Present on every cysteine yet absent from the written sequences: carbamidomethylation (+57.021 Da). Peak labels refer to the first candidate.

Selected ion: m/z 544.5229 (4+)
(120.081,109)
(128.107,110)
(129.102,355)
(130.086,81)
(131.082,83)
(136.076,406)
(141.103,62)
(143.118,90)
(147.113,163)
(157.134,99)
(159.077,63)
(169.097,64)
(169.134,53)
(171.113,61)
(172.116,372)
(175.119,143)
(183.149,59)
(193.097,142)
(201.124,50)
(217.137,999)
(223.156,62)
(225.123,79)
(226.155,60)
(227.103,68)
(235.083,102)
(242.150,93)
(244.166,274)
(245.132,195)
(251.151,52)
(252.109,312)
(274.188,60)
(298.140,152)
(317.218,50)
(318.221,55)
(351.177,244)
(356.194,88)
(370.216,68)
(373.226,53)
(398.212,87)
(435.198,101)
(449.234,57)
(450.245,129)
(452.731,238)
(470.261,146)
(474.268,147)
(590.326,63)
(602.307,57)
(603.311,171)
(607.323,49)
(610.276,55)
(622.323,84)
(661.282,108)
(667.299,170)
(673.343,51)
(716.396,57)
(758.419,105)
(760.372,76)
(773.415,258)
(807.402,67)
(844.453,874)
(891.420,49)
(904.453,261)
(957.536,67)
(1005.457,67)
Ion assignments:
m/z 147.11: y1
m/z 244.17: y2
m/z 470.26: y4
m/z 607.32: y5
m/z 807.40: y7
m/z 904.45: y8
m/z 452.73: y8²⁺
m/z 252.11: b2
m/z 351.18: b3
m/z 450.25: b4
m/z 610.28: b5
m/z 667.30: b6
m/z 129.10: y1-H2O
m/z 130.09: y1-NH3
m/z 226.16: y2-H2O
m/z 235.08: b2-NH3
m/z 242.15: internal AIG
m/z 298.14: internal PAE
m/z 435.20: internal PAEH
m/z 136.08: imm(Y)
Ranking:
  NHVVCGISAIGYPAEHPEPK (very strong)
Modified residues: only the fixed ones
Molecular formula: C96H147N27O29S
Monoisotopic mass: 2174.0579 Da
Precursor mass error: +2.1 ppm
Explained intensity: 37%
Bonds covered: 11 of 19
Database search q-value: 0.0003
Order taken from the database: N1-H2, I7-Y12, A14-E15, P17-E18

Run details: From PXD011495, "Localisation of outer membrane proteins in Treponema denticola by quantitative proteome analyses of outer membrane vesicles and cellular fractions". The specimen is from Treponema denticola ATCC 35405. Label-free proteomics of Treponema denticola outer membrane vesicles and cellular fractions to localise outer membrane proteins and lipoproteins. Whole cell samples are compared with other fractions across replicates. Conditions of this sample: strain: ATCC 35405. The proteins underwent trypsin digestion. Fragment spectra were generated by HCD and measured on Q Exactive.